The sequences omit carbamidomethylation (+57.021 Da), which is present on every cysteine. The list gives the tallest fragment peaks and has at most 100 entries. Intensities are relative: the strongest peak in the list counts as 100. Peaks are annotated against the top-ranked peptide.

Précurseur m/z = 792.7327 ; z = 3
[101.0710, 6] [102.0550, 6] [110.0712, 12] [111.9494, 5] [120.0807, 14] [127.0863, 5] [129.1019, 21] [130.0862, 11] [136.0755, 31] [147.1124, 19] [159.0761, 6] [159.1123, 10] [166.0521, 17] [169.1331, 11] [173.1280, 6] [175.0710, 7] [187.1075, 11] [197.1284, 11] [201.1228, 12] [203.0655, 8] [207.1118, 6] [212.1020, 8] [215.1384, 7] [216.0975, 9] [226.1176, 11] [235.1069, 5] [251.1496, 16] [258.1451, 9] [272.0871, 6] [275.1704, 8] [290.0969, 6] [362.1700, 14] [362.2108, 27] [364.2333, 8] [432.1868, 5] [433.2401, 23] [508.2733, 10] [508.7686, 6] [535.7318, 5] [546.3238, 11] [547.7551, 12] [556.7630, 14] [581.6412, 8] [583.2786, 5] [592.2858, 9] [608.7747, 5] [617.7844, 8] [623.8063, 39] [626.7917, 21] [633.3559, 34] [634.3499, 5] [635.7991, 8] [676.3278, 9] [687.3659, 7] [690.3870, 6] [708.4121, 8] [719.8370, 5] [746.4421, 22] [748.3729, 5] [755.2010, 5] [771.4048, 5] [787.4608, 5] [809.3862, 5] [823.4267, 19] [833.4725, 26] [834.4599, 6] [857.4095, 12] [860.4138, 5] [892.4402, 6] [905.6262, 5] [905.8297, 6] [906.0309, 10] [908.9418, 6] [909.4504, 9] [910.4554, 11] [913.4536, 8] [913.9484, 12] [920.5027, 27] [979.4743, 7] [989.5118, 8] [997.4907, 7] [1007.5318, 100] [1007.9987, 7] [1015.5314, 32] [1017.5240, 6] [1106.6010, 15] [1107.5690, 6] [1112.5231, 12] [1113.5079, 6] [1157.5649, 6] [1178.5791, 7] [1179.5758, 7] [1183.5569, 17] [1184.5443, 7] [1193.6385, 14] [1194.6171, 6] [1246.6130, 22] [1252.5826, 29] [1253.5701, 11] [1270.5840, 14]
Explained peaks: y1 +K (147.1124); y2 +Q (275.1704); y4 +AS (433.2401); y5 +L (546.3238); y6 +S (633.3559); y7 +L (746.4421); y8 +S (833.4725); y9 +S (920.5027); y10 +S (1007.5318); y11 +V (1106.6010); y12 +S (1193.6385); b2 +LH (251.1496); b3 +L (364.2333); b8 (823.4267); b9 +S (910.4554); b10 +S (997.4907); b11 +N[Deamidated] (1112.5231); b11^2 (556.7630); b12 +A (1183.5569); b12^2 (592.2858); b13 +S (1270.5840); b13^2 (635.7991); b21^2 (1007.9987); y1-H2O (129.1019); y1-NH3 (130.0862); y2-NH3 (258.1451); b7-H2O (690.3870); b9-H2O (892.4402); b10-H2O (979.4743); b11-H2O^2 (547.7551); b12-H2O^2 (583.2786); b13-H2O (1252.5826); b13-NH3 (1253.5701); b13-H2O^2 (626.7917); b14-H2O^2 (676.3278); b15-H2O^2 (719.8370); int(AS) (159.0761); int(SV-CO) (159.1123); int(SL-CO) (173.1280); int(SS) (175.0710); int(SV) (187.1075); int(SL) (201.1228); int(DS) (203.0655); int(SQ) (216.0975); int(DSS-H2O) (272.0871); int(DSS) (290.0969); imm(Q) (101.0710); imm(H) (110.0712)
Call: LHLGSSLDSSN[Deamidated]ASVSSSLSLASQK (confidence 99%)
Elemental formula: C98H166N28O40; Cleavages seen: 18 of 23; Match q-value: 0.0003; Protein: Calcium/calmodulin-dependent protein kinase type 1D (CAMK1D, Q8IU85); Stretches of unproven order: L1-H2, G4-D8

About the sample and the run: Species: Homo sapiens. Conditions of this sample: material: brain; extract: sarkosyl-insoluble fraction; method: label-free LC-MS/MS, Q Exactive Plus. Digestion enzyme: trypsin. Fragmentation used: HCD.